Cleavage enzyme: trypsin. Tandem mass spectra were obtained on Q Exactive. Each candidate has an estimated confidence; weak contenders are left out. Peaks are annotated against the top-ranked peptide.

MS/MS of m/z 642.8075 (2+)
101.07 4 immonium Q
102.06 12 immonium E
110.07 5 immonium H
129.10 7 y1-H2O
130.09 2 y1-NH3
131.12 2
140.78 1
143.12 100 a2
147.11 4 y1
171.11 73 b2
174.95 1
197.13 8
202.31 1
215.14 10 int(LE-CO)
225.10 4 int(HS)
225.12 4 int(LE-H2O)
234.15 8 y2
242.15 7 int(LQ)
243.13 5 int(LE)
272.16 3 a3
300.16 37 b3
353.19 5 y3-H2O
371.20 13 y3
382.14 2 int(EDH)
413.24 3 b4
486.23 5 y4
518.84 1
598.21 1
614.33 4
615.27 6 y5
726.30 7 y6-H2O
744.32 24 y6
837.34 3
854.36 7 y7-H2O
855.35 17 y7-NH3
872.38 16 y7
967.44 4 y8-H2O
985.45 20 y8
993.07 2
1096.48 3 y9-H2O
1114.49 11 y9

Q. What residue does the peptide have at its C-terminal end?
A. Lysine, K.

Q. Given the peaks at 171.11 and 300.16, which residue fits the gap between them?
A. Difference 129.05, in line with glutamate (E) (residue mass 129.04).

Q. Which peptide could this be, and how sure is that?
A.
  GLELQEEDHSK [0.99]

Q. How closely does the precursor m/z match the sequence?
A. The calculated m/z equals 642.8070; accordingly, the error equals +0.8 ppm.

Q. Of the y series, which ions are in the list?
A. y1, y2, y3, y4, y5, y6, y7, y8 and y9.

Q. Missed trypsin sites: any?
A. There are none.